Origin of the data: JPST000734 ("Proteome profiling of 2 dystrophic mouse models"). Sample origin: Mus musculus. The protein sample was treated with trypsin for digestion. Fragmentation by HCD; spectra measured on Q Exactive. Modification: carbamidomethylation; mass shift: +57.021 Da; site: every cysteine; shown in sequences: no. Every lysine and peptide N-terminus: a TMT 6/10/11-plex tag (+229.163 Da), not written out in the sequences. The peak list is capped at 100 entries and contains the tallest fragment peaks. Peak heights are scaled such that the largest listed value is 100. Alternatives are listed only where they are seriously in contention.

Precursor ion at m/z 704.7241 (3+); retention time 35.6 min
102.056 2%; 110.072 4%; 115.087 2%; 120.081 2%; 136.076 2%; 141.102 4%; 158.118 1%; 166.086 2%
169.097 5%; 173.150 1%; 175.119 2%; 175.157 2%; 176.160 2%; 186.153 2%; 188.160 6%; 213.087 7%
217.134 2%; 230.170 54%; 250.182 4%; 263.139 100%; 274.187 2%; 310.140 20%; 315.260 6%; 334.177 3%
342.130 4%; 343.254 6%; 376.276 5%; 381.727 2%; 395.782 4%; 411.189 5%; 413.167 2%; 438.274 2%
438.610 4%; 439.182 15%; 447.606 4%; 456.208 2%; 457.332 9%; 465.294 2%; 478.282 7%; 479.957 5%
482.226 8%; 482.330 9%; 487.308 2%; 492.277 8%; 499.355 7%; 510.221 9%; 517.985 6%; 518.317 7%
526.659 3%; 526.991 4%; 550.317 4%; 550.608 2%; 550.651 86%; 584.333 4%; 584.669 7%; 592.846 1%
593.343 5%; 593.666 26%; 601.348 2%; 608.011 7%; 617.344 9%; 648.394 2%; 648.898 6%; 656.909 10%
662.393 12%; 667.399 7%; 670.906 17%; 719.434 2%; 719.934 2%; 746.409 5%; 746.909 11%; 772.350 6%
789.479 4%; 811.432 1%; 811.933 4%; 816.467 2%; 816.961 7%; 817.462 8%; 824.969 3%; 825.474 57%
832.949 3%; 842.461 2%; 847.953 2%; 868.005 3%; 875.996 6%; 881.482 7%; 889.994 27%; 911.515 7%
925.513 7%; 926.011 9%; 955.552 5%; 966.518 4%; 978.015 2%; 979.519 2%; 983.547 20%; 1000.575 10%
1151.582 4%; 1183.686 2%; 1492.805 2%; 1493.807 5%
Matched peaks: 166.086 -> y1 +F | 263.139 -> y2 +P | 334.177 -> y3 +A | 772.350 -> y7 | 343.254 -> b1 +L | 499.355 -> b2 +R | 250.182 -> b2²⁺ | 983.547 -> b8 | 492.277 -> b8²⁺ | 670.906 -> b9²⁺ +K | 719.434 -> b10²⁺ +P | 825.474 -> b12²⁺ +PD | 889.994 -> b13²⁺ +E | 925.513 -> b14²⁺ +A | 482.330 -> b2-NH3 | 966.518 -> b8-NH3 | 662.393 -> b9-NH3²⁺ | 816.467 -> b12-H2O²⁺ | 816.961 -> b12-NH3²⁺ | 881.482 -> b13-NH3²⁺ | 315.260 -> a1 | 955.552 -> a8 | 310.140 -> PPD internal | 342.130 -> PDE internal | 413.167 -> PDEA internal | 439.182 -> PPDE internal | 510.221 -> PPDEA internal | 601.348 -> GGEK internal | 667.399 -> KPPD internal | 102.056 -> imm E | 120.081 -> imm F | 230.170 -> cleaved tag | 719.934 -> b10²⁺ 13C | 817.462 -> b12-NH3²⁺ 13C | 926.011 -> b14²⁺ 13C
First choice: LRPGSGGEKPPDEAPF, probability 99%
Elemental formula: C89[13C]8H152N22[15N]2O28 | Monoisotopic mass: 2111.1417 Da | Mass error: +4.1 ppm | Source protein: Titin (Ttn, A2ASS6) | Precursor neutral mass: 2111.150 Da | Specificity: one end was not made by the enzyme